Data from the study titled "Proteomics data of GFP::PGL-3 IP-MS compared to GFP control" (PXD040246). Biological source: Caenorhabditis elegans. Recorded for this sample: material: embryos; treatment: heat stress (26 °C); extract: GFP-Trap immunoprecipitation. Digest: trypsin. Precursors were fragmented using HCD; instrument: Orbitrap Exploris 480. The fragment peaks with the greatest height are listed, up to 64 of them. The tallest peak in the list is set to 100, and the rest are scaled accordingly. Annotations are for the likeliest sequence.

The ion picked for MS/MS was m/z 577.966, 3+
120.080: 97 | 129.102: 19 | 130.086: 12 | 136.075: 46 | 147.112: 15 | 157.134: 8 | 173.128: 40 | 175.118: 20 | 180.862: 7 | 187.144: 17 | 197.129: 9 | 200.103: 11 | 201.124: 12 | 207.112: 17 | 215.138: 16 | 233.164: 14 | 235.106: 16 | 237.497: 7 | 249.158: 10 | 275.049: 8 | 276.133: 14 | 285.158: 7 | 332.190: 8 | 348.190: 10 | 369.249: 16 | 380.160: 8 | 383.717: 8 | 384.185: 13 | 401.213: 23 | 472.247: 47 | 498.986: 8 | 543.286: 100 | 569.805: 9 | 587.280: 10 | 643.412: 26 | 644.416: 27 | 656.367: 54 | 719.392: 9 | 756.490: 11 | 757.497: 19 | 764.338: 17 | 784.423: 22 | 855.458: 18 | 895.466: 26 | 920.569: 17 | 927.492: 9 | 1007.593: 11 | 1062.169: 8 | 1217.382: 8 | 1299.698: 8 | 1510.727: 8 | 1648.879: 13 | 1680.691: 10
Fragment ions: 175.118 -> y1 +R | 401.213 -> y3 +PE | 472.247 -> y4 +A | 543.286 -> y5 +A | 656.367 -> y6 +I | 784.423 -> y7 +Q | 855.458 -> y8 +A | 201.124 -> b2 +SL | 348.190 -> b3 +F | 764.338 -> b6 +QQC(+57.02) | 384.185 -> y3-NH3 | 383.717 -> y7-H2O^2 | 587.280 -> b5-NH3 | 173.128 -> a2 | 200.103 -> internal AQ | 276.133 -> internal FQ | 120.080 -> imm F
Candidate sequences:
#1 SLFQQC(+57.02)IAQIAAPER - 99%
Modifications: carbamidomethylation on C6
Formula: C75H122N22O23S
Intensity explained: 52%
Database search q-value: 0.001
Precursor neutral mass: 1730.876 Da
Stretches of unproven order: S1-L2, Q4-C6, P13-E14